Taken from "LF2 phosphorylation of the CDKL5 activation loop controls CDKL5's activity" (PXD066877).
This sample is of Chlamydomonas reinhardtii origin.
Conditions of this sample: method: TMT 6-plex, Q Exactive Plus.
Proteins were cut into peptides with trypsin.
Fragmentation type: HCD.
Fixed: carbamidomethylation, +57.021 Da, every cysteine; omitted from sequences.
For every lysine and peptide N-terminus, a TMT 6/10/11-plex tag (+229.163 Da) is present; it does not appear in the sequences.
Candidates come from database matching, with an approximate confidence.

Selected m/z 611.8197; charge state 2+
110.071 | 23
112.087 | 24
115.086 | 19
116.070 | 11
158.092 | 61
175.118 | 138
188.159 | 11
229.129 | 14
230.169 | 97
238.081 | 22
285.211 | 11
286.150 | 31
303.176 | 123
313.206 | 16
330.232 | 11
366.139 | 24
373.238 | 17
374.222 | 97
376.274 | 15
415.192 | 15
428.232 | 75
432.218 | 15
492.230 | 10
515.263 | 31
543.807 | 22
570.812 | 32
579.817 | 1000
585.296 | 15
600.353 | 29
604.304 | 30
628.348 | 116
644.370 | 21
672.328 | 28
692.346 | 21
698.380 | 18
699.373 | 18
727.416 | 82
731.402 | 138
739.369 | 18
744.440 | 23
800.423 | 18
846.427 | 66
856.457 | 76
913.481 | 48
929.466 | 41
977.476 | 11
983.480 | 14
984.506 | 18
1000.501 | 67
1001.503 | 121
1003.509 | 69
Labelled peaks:
- 112.087: R-NH3 immonium
- 158.092: y1-NH3
- 175.118: y1
- 229.129: y2-NH3
- 230.169: intact tag
- 286.150: y3-NH3
- 303.176: y3
- 415.192: y4-NH3
- 428.232: b2-CH4SO
- 432.218: y4
- 492.230: b2
- 515.263: b3-CH4SO
- 579.817: p-CH4SO(2+)
- 628.348: b4-CH4SO
- 644.370: y6
- 692.346: b4
- 727.416: b5-CH4SO
- 731.402: y7
- 846.427: y8
- 856.457: b6-CH4SO
- 913.481: b7-CH4SO
- 977.476: b7
Best candidate: M(ox)DSLVEGAR, probability 99%
Mods: oxidation on M1; Elemental formula: C47[13C]4H88N13[15N]O18S; Precursor mass error: +1.8 ppm; Explained intensity: 72%; Backbone bonds with an ion: 8 of 8; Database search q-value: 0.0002